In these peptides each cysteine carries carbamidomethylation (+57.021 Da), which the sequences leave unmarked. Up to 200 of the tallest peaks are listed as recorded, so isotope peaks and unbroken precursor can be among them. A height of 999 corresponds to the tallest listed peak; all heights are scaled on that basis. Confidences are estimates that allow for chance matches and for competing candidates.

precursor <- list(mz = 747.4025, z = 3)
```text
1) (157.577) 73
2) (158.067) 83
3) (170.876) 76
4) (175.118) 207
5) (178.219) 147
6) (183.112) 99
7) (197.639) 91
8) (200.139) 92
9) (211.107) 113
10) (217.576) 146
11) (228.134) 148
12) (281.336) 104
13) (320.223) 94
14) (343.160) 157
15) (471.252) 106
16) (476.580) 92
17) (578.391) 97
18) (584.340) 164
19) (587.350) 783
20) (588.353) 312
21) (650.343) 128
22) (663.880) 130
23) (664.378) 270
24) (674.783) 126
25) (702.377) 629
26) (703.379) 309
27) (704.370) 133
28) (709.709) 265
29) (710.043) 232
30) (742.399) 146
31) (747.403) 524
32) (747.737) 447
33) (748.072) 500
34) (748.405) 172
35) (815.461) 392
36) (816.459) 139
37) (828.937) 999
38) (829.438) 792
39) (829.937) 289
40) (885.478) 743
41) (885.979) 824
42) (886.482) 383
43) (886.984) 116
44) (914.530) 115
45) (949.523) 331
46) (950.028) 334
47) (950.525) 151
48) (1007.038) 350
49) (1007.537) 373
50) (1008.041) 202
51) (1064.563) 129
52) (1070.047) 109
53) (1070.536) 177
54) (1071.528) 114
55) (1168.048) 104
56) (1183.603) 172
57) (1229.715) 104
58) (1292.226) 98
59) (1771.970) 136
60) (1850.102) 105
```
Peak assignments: y15++ 828.937, y16++ isotope 885.979, y15++ isotope 829.438, y5 587.350, y16++ 885.478, y6 702.377, p+++ 747.403, p+++ 2nd isotope 748.072, p+++ isotope 747.737, y7 815.461, y16++ 2nd isotope 886.482, y18++ isotope 1007.537, y18++ 1007.038, y17++ isotope 950.028, y17++ 949.523, y5 isotope 588.353, y6 isotope 703.379, y15++ 2nd isotope 829.937, y19+++ 709.709, y19+++ isotope 710.043, y1 175.118, y18++ 2nd isotope 1008.041, p+++ 3rd isotope 748.405, b5 584.340, b3 343.160, y17++ 2nd isotope 950.525, b2 228.134, y7 isotope 816.459, b13-H2O++ 704.370, y12++ 663.880, y16++ 3rd isotope 886.984, y8 914.530, b2-NH3 211.107, b4 471.252, a2 200.139
Suggested sequence: INDKLSQDRANAVLN(deam)ALVER (high, 99%)
Explained intensity: 80% | Backbone bonds with an ion: 11 of 19

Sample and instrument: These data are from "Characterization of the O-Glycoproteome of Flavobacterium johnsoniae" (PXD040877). Source organism: Flavobacterium johnsoniae UW101. Experimental condition: strain: UW101; extract: SDS-PAGE gel bands, trypsin digest. Protease used: trypsin. Source instrument: Orbitrap Fusion Lumos.